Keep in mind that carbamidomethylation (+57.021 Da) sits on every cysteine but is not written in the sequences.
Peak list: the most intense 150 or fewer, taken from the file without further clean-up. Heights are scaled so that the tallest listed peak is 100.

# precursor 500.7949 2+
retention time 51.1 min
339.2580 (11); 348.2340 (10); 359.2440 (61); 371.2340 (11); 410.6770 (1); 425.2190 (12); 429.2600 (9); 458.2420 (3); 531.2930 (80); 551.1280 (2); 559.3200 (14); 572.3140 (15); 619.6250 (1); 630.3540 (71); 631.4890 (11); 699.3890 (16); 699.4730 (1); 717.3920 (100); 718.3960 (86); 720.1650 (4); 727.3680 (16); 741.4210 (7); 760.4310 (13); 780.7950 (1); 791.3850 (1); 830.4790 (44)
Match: GLLSVGN[Deamidated]LRA [99%]
Elemental formula: C43H77N13O14 | Theoretical neutral mass: 999.5713 Da | Precursor error: +3.9 ppm | From protein: NADH-ubiquinone oxidoreductase chain 5 (ND5, P08739) | Residues: 537-546 | Protein's organism: Chlamydomonas reinhardtii | Observed mass: 999.575 Da | Order not shown by the fragments: G1-L2, G6-N7, L8-A10
Fragment assignments:
359.2440  y3
371.2340  b4
531.2930  y5
630.3540  y6
699.3890  y7-H2O
717.3920  y7
718.3960  y7 M+1
830.4790  y8

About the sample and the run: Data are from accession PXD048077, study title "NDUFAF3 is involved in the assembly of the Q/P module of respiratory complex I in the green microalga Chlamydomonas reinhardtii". The sample originates from Chlamydomonas reinhardtii. Sample details: material: purified mitochondria; extract: immunoprecipitation eluate. Protein cleavage by trypsin. Data acquired on Q Exactive.